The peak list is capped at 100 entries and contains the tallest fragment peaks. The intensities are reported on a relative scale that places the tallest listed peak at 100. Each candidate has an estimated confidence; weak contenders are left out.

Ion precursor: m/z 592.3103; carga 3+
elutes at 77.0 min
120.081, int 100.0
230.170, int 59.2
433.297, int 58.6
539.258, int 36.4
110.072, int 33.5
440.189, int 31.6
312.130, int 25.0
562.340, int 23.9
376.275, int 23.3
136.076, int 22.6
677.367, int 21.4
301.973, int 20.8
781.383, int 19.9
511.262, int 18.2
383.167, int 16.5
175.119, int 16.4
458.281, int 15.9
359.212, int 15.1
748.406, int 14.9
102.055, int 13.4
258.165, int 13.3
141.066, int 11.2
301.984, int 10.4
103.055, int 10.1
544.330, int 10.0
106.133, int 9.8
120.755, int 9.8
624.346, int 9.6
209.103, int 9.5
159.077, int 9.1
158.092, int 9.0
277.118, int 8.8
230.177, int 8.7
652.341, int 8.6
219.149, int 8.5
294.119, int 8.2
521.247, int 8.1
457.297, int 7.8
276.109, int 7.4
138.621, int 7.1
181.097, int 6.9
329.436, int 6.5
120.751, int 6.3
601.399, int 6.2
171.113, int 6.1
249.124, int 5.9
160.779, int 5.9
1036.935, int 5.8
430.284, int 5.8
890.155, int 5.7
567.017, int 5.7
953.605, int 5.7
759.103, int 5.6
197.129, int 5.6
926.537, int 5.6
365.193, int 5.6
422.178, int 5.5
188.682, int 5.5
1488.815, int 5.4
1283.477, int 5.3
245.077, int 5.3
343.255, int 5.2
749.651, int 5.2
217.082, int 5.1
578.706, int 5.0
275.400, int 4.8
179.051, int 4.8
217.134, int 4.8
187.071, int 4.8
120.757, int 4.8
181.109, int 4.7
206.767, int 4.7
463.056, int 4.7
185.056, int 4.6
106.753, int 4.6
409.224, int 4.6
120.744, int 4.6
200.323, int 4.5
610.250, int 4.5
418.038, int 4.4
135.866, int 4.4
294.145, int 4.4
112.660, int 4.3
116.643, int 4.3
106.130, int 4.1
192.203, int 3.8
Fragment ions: y1 at 376.275 | y2 at 433.297 | y3 at 562.340 | y4 at 677.367 | y5 at 748.406 | b3 at 312.130 | b4 at 383.167 | b5 at 440.189 | b6 at 539.258 | b7 at 652.341 | b8 at 781.383 | y3-H2O at 544.330 | b3-H2O at 294.119 | b5-H2O at 422.178 | b6-H2O at 521.247 | a6 at 511.262 | a7 at 624.346 | int(AD-CO) at 159.077 | int(VA) at 171.113 | int(HA-CO) at 181.109 | int(AD) at 187.071 | int(HA) at 209.103 | int(DE-CO) at 217.082 | int(DE) at 245.077 | int(EF-CO) at 249.124 | int(EF) at 277.118 | int(HAGV) at 365.193 | E immonium at 102.055 | H immonium at 110.072 | F immonium at 120.081 | cleaved tag at 230.170
Putative IDs: {"SSHAGVLEFVADEGK[TMT6plex]": "99%"}
Modifications: a TMT 6/10/11-plex tag on K15; Monoisotopic mass: 1773.9100 Da; Error: -0.5 ppm; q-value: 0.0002; Organism: Drosophila melanogaster; Precursor neutral mass: 1773.909 Da; Order not fixed by the main ion series: S1-H3, F9-V10

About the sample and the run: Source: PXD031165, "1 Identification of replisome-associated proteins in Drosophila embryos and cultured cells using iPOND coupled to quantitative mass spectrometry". Biological source: Drosophila melanogaster. Sample conditions: material: whole embryos; time: 3-5 h after egg laying (post-MZT); extract: iPOND streptavidin pull-down of EdU-labelled nascent chromatin; multiplexed conditions: EdU pulse and thymidine chase replicates. The digest was prepared with trypsin. Fragmentation: HCD.